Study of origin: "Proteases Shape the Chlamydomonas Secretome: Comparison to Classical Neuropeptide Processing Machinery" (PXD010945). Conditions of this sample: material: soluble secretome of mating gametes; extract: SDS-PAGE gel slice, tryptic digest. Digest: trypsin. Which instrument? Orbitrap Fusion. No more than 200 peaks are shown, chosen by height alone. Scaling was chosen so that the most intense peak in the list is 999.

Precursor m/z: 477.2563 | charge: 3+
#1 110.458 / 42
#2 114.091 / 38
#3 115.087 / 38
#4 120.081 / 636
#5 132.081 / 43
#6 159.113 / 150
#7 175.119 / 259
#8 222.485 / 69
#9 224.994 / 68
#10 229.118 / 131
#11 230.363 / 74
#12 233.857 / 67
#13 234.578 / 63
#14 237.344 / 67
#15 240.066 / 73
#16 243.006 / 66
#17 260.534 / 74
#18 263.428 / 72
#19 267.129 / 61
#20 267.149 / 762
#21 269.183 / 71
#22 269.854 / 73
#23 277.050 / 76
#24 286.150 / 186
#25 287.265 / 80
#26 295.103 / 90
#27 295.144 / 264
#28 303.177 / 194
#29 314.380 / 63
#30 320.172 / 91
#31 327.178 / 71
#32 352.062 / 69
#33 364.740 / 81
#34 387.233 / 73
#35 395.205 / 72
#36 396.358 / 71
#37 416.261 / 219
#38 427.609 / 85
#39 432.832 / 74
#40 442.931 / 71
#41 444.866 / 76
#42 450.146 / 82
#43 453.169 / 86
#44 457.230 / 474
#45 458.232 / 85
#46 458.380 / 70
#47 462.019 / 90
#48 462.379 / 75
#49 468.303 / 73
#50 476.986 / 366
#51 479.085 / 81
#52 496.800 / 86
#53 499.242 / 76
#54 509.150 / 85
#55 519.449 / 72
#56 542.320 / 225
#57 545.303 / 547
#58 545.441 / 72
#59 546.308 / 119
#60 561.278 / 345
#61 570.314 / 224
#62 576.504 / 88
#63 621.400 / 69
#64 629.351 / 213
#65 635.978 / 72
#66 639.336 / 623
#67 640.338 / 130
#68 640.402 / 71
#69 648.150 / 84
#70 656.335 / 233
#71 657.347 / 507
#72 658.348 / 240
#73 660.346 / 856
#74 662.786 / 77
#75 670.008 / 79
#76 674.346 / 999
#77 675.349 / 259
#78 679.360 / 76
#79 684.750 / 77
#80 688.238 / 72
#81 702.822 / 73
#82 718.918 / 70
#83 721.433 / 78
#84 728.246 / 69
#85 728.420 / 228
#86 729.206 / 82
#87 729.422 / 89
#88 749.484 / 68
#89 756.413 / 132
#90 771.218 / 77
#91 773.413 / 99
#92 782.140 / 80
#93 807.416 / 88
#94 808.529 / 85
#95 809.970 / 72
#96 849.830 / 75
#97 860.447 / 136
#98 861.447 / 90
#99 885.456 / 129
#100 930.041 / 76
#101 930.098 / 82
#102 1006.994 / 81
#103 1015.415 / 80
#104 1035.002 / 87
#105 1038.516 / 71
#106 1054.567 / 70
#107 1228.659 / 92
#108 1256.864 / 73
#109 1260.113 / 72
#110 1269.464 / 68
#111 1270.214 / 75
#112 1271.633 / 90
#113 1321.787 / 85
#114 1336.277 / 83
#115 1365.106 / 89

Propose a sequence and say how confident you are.
- RGWGLSVEELQR (very high, 99%)

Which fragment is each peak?
y1 (175.119), b4++ (229.118), y2-NH3 (286.150), y2 (303.177), b6-H2O++ (320.172), y3 (416.261), b4 (457.230), b4 isotope (458.232), b9-NH3++ (499.242), a5 (542.320), y4 (545.303), y4 isotope (546.308), b5 (570.314), a6 (629.351), b6-H2O (639.336), b6-H2O isotope (640.338), y5-H2O (656.335), b6 (657.347), b6 isotope (658.348), y5 (674.346), y5 isotope (675.349), a7 (728.420), a7 isotope (729.422), b7 (756.413), y6 (773.413), y7 (860.447), y7 isotope (861.447), b8 (885.456)

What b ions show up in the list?
b4, b5, b6, b7 and b8.

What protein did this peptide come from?
Alanine aminotransferase (Q42685), residues 236 to 247 (shared; other genes: 1).